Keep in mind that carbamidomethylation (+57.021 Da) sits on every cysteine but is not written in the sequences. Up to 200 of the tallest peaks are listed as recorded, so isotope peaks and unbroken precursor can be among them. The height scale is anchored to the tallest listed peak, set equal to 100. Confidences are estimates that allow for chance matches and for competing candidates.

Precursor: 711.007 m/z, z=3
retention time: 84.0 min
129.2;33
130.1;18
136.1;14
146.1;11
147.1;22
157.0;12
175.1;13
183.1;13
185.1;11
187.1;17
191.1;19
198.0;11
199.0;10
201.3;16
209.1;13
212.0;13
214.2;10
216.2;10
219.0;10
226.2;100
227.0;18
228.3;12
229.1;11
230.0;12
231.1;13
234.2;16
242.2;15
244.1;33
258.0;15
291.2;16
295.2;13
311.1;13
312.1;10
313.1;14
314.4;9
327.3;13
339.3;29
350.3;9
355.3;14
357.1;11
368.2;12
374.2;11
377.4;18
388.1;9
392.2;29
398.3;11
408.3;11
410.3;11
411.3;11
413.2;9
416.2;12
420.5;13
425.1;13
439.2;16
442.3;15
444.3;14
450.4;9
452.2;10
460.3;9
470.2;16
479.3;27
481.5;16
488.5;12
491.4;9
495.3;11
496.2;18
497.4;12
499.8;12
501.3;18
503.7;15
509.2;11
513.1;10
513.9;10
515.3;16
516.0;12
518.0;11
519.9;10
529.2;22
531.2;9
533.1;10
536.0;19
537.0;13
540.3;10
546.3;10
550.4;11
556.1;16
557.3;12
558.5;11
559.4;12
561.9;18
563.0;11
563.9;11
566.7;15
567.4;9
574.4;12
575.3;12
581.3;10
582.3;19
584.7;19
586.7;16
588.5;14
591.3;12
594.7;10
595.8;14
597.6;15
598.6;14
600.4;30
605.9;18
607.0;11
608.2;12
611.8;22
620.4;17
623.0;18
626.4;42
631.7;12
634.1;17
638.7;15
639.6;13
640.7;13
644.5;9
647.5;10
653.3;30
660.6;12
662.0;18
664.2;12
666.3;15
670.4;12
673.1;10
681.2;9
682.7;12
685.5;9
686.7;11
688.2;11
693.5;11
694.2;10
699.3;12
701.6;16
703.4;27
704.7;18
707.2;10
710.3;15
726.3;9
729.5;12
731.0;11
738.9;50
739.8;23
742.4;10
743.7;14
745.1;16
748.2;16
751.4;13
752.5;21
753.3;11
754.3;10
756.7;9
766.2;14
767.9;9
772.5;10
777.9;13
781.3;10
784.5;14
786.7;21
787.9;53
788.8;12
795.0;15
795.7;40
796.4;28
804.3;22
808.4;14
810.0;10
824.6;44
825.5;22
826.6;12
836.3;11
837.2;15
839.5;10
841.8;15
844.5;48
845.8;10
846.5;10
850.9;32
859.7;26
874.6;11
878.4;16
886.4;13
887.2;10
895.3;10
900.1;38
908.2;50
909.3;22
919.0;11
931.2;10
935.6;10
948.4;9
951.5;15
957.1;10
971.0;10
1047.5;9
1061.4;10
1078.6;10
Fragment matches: 147.1 is y1 | 234.2 is y2 | 291.2 is y3 | 392.2 is y4 | 479.3 is y5 | 626.4 is y6 | 824.6 is y8 | 752.5 is y14^2+ | 787.9 is y15^2+ | 844.5 is y16^2+ | 219.0 is b2 | 444.3 is b4 | 129.2 is y1-H2O | 738.9 is y15-H3PO4^2+ | 795.7 is y16-H3PO4^2+ | 908.2 is y18-H3PO4^2+ or y17^2+ | 825.5 is y8 13C
Ranked matches:
1. MSPQLATSRPAS(+79.97)PTFSTGSK (confidence 0.85)
2. MSPQLAT(+79.97)SRPASPTFSTGSK (confidence 0.05)
3. MSPQLATS(+79.97)RPASPTFSTGSK (confidence 0.05)
These differ only in where the modification sits.
Molecular formula: C87H144N25O33PS; Theoretical neutral mass: 2129.9817 Da; Bond coverage: 11 of 19; From protein: Serine/threonine-protein kinase KIN4 (KIN4, Q01919); Protein's organism: Saccharomyces cerevisiae; Observed mass: 2129.999 Da

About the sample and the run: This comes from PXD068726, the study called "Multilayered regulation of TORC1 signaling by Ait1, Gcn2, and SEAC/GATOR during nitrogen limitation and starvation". The sample was sourced from Saccharomyces cerevisiae. Cleavage enzyme: trypsin. Analysis was carried out on Orbitrap Fusion Lumos. Fragment m/z values are accurate only to about 0.5.